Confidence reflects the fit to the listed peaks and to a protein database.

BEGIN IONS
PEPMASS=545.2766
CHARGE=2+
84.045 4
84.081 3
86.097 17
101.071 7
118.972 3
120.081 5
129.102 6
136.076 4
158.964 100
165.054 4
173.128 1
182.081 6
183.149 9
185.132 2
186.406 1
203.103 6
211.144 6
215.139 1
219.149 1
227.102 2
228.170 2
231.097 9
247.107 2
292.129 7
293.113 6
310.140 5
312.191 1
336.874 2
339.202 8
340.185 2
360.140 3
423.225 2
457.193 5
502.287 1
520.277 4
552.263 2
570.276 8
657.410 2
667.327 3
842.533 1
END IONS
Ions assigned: y1 +Y 182.081, y2 +Q 310.140, y3 +L 423.225, y4 +P 520.277, b2 +TE 231.097, b3 +E 360.140, b4 +P 457.193, b5 +I 570.276, b6 +P 667.327, y2-H2O 292.129, y2-NH3 293.113, b5-H2O 552.263, a2 203.103, internal-PLQ 339.202, internal-EPI 340.185, Imm-E-H2O 84.045, Imm-L/I 86.097, Imm-Q 101.071, Imm-Y 136.076
Peptide: TEEPIPLQY, 99%
PTMs: none
Monoisotopic mass: 1088.5390 Da
Mass error: -0.3 ppm
Share of listed intensity explained: 41%
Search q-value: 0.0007
Order taken from the database: T1-E2

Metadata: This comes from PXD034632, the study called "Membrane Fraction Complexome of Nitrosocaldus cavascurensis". The sample originates from Candidatus Nitrosocaldus cavascurensis. Sample conditions: material: cell membrane fraction; medium: freshwater medium with 1 mM ammonium chloride and 1 mM pyruvate; setting: bioreactor batch culture at 68 °C, pH 7.0; extract: n-dodecyl-beta-D-maltoside solubilized membrane proteins, blue-native PAGE gel bands. The protease used was trypsin. The instrument used was Q Exactive HF. Multiply charged fragments may be listed at their singly charged m/z, since the data were charge-deconvoluted.